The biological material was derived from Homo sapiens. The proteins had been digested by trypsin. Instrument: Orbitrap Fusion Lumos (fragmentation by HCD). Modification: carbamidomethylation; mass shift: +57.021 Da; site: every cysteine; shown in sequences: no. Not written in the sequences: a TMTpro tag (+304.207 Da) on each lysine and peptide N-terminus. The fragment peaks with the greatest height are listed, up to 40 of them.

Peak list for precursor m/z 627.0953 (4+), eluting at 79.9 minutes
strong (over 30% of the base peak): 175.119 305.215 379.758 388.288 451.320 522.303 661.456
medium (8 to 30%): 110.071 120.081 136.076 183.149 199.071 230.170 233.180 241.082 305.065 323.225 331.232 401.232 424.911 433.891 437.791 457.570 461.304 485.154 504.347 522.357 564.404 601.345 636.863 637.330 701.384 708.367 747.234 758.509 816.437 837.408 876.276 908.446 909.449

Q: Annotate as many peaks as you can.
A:
451.32,y1 +K
564.40,y2 +L
661.46,y3 +P
331.23,y3++
758.51,y4 +P
379.76,y4++
437.79,b2++ +KH
433.89,b5+++ +S(ph)EE
457.57,b6+++ +A
601.35,b5-H3PO4++
636.86,b6-H3PO4++
701.38,b7-H3PO4++
305.07,HS(ph) internal
110.07,Imm-H
120.08,Imm-F
305.22,tag ion

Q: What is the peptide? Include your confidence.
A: KHS(ph)EEAEFTPPLK [0.99]

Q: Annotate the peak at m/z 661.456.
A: m/z 661.456 = y3; the last 3 residues (PLK), charge 1+.

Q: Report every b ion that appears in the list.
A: b2, b5 and b6.